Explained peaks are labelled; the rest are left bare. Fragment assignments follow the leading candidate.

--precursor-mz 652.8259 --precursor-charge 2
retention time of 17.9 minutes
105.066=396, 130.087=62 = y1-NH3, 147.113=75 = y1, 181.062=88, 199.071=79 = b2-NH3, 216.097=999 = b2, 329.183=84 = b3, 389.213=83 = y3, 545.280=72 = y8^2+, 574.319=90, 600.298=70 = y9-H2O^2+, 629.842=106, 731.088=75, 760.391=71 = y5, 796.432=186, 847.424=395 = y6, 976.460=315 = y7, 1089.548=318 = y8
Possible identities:
* SQLESK[GG]ENQK [near certain]
Calculated mass: 1303.6368 Da; Matched intensity: 74%; Species: Mus musculus; Observed mass: 1303.637 Da; Residues whose order the peaks leave open: S1-Q2, K6-E7, N8-Q9

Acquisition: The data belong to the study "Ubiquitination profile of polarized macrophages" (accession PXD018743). The material is from Mus musculus. Recorded for this sample: material: macrophages; treatment: lipopolysaccharide; extract: K-ε-GG ubiquitin remnant peptide enrichment. Proteolysis: trypsin. Fragment spectra were generated by HCD and measured on Q Exactive.